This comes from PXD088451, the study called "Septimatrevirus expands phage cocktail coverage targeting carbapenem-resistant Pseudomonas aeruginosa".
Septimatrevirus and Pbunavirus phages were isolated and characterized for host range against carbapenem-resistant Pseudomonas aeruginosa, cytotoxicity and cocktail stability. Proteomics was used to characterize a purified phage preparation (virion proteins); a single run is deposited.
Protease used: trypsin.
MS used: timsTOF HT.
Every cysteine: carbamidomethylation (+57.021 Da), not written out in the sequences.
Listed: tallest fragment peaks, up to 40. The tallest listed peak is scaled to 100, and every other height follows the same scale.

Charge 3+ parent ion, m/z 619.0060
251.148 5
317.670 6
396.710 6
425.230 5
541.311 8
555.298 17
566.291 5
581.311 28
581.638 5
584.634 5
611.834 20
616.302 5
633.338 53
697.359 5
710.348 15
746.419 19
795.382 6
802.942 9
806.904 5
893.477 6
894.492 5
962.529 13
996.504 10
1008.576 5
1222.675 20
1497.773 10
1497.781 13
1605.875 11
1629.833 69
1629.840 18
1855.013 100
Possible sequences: {"IHKFEHGLFIPDVFR": "strong, 90%"}
Chemical formula: C90H131N23O20; Mass error: +1.1 ppm; Bonds covered: 7 of 14; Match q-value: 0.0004; From protein: Baseplate (A0A6M4B767); Precursor neutral mass: 1853.996 Da
Peak identities:
251.148 5 b2
317.670 6 unassigned
396.710 6 b6²⁺
425.230 5 b7²⁺
541.311 8 unassigned
555.298 17 b9²⁺
566.291 5 unassigned
581.311 28 y14³⁺
581.638 5 unassigned
584.634 5 unassigned
611.834 20 b10²⁺
616.302 5 y5-NH3
633.338 53 y5
697.359 5 unassigned
710.348 15 unassigned
746.419 19 y6
795.382 6 unassigned
802.942 9 y13²⁺
806.904 5 unassigned
893.477 6 y7
894.492 5 unassigned
962.529 13 b8
996.504 10 unassigned
1008.576 5 unassigned
1222.675 20 b10
1497.773 10 unassigned
1497.781 13 unassigned
1605.875 11 unassigned
1629.833 69 unassigned
1629.840 18 unassigned
1855.013 100 parent